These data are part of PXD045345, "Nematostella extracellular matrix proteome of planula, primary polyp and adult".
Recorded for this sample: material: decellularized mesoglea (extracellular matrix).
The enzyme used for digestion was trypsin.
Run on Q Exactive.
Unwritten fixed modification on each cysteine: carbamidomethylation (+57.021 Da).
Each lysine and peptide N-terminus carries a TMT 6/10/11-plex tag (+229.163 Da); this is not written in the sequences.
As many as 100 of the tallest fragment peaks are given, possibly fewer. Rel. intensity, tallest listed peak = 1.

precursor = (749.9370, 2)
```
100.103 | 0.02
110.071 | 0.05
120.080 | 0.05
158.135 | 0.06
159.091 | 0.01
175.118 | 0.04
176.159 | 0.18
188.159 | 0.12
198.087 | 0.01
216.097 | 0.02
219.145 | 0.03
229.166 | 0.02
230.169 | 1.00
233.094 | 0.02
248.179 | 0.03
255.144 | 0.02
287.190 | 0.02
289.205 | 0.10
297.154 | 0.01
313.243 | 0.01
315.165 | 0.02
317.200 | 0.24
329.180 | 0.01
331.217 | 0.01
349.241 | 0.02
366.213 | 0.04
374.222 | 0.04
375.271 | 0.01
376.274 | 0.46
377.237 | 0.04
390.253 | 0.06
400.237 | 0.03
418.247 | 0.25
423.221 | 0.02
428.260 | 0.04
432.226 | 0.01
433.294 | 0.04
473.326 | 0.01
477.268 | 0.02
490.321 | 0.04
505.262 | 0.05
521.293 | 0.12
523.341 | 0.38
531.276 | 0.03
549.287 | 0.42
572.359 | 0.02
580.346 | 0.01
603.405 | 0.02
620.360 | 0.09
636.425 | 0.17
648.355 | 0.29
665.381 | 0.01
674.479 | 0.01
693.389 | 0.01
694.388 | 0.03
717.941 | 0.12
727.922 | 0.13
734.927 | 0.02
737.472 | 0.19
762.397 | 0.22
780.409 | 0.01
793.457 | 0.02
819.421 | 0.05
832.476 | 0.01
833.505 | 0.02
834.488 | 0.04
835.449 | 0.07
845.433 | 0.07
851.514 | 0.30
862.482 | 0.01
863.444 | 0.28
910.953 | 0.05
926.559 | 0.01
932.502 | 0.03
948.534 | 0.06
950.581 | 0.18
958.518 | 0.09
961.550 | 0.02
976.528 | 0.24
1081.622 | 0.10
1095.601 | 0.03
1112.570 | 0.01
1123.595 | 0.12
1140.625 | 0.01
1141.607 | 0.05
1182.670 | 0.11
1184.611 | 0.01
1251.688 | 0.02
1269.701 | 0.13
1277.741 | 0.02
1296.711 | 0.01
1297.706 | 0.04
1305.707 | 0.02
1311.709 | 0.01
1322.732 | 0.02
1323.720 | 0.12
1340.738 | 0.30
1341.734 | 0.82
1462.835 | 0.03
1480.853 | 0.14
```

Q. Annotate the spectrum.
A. {"376.274": "y1", "523.341": "y2", "636.425": "y3", "737.472": "y4", "851.514": "y5", "950.581": "y6", "1081.622": "y7", "1182.670": "y8", "317.200": "b1", "418.247": "b2", "549.287": "b3", "648.355": "b4", "762.397": "b5", "863.444": "b6", "976.528": "b7", "1123.595": "b8", "833.505": "y5-H2O", "834.488": "y5-NH3", "400.237": "b2-H2O", "531.276": "b3-H2O", "845.433": "b6-H2O", "958.518": "b7-H2O", "289.205": "a1", "390.253": "a2", "521.293": "a3", "620.360": "a4", "835.449": "a6", "948.534": "a7", "1095.601": "a8", "198.087": "NT-H2O internal", "216.097": "NT internal", "233.094": "TM internal", "297.154": "VNT-H2O internal", "315.165": "VNT internal", "329.180": "NTL internal", "120.080": "immonium F", "230.169": "cleaved tag"}

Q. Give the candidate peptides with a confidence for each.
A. STMVNTLFK (99%)